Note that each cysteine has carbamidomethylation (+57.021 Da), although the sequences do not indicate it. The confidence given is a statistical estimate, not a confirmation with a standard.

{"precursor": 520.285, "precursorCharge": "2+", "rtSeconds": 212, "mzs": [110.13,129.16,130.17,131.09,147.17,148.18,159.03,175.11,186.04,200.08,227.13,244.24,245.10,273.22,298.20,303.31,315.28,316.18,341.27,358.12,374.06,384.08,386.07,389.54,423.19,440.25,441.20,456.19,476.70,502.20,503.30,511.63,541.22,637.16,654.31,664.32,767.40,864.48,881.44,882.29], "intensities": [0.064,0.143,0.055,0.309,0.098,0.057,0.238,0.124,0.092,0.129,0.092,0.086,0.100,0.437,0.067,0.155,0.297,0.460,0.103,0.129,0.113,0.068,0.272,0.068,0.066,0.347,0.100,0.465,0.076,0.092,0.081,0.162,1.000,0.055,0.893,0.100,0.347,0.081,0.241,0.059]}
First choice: SANLITHQR [99%]
PTMs: none
Theoretical neutral mass: 1038.5570 Da
Explained intensity: 65%
Bond coverage: 8 of 8
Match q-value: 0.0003
Observed mass: 1038.555 Da
Order not fixed by the main ion series: none
Matched peaks: 110.13: imm(H) | 131.09: a2 | 159.03: b2 | 175.11: y1 | 245.10: a3 | 273.22: b3 | 303.31: y2 | 358.12: a4 | 384.08: y6^2+ | 386.07: b4 | 423.19: y3-17 | 440.25: y3 | 441.20: y3 isotope | 476.70: y8^2+ | 541.22: y4 | 637.16: y5-17 | 654.31: y5 | 767.40: y6 | 864.48: y7-17 | 881.44: y7 | 882.29: y7 isotope

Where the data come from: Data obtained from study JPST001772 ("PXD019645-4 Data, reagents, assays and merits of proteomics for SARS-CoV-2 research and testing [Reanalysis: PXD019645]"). Cleavage enzyme: trypsin. The instrument was Orbitrap Fusion Lumos. Fragment tolerance: 0.5 m/z.